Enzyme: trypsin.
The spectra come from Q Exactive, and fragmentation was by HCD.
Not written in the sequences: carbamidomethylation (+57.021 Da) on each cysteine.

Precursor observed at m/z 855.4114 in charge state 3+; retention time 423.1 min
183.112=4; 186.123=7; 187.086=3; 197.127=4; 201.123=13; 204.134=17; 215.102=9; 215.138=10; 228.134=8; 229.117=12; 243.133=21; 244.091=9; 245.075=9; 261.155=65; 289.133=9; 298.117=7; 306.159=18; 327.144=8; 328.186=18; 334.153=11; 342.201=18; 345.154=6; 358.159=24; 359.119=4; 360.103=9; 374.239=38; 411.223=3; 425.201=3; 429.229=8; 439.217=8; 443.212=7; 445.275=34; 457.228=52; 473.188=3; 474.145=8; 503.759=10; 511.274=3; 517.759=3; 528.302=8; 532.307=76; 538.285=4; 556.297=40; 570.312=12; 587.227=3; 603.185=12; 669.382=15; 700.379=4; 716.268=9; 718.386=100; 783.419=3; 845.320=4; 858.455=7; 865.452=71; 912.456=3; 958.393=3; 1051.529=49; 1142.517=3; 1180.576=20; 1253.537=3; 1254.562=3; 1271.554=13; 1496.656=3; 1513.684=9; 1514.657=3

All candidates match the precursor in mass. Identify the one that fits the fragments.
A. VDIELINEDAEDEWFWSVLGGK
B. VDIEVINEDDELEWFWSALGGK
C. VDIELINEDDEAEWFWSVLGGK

VDIEVINEDDELEWFWSALGGK, candidate B.

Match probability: 99%
Peak labels:
ion	m/z
y2-H2O	186.123
int DI-CO	201.123
y2	204.134
b2	215.102
int IE-CO	215.138
int IN	228.134
int DI	229.117
int IE	243.133
int NE	244.091
int ED	245.075
y3	261.155
int WF-CO	306.159
int WSA-H2O	327.144
b3	328.186
int WF	334.153
int IEV	342.201
int WSA	345.154
int DIE	358.159
int NED	359.119
int EDD	360.103
y4	374.239
b4-H2O	439.217
y5	445.275
b4	457.228
int DDEL	473.188
int NEDD	474.145
y9-NH3²⁺	517.759
a5	528.302
y6	532.307
b5-H2O	538.285
b5	556.297
b6	669.382
y7-H2O	700.379
y7	718.386
b7	783.419
y8	865.452
b8	912.456
y9	1051.529
b10	1142.517
y10	1180.576
b11	1271.554
b13-NH3	1496.656
b13	1513.684